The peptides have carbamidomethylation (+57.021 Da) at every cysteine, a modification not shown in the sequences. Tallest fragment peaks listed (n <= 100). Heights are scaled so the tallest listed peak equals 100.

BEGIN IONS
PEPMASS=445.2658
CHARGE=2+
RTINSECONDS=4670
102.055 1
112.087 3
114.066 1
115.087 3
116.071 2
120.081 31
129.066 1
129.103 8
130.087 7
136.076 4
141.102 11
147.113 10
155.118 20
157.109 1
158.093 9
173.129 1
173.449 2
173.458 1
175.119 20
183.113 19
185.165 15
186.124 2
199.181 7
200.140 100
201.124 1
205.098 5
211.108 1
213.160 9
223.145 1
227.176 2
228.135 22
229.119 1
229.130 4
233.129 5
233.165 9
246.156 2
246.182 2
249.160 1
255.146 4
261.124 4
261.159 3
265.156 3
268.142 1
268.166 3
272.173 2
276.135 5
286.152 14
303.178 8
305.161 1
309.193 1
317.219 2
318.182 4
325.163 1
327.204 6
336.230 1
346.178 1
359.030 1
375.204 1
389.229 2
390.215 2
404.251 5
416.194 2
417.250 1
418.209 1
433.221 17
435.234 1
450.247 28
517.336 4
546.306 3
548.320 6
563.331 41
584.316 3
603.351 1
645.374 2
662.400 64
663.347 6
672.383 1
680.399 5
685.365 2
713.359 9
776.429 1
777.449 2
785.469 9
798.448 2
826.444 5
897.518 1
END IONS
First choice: NIVIFGAR
P(correct): 0.99
Mods: none; Explained intensity: 67%; Cleavages seen: 6 of 7; From protein: arginase (cad, D5RE99); Protein positions: 655-662; Neutral mass: 888.517 Da
Peak identities:
m/z 175.119: y1
m/z 246.156: y2
m/z 303.178: y3
m/z 450.247: y4
m/z 563.331: y5
m/z 662.400: y6
m/z 228.135: b2
m/z 327.204: b3
m/z 157.109: y1-H2O
m/z 158.093: y1-NH3
m/z 229.130: y2-NH3
m/z 286.152: y3-NH3
m/z 433.221: y4-NH3
m/z 546.306: y5-NH3
m/z 645.374: y6-NH3
m/z 211.108: b2-NH3
m/z 309.193: b3-H2O
m/z 200.140: a2
m/z 129.066: internal-GA
m/z 185.165: internal-IV-CO
m/z 205.098: internal-FG
m/z 213.160: internal-IV
m/z 233.165: internal-IF-CO
m/z 261.159: internal-IF
m/z 276.135: internal-FGA
m/z 318.182: internal-IFG
m/z 417.250: internal-VIFG
m/z 112.087: immonium R-NH3
m/z 120.081: immonium F
Probable co-eluting peptide: LLDLYPR (2+, m/z 445.26): b2 227.176, y2 272.173, y3 435.234, y4 548.320, y5 663.347, y6 776.429

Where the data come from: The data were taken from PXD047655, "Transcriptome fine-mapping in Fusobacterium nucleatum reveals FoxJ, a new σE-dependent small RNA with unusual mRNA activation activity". This one is from Fusobacterium nucleatum subsp. nucleatum ATCC 23726. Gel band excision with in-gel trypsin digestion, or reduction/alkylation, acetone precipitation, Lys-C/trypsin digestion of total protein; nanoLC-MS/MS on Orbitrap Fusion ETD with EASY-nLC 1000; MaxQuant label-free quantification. Sample conditions: strain: ATCC 23726; material: cells; genome: NZ_CP028109.1. Proteins were proteolysed with trypsin. These are HCD spectra acquired on Orbitrap Fusion.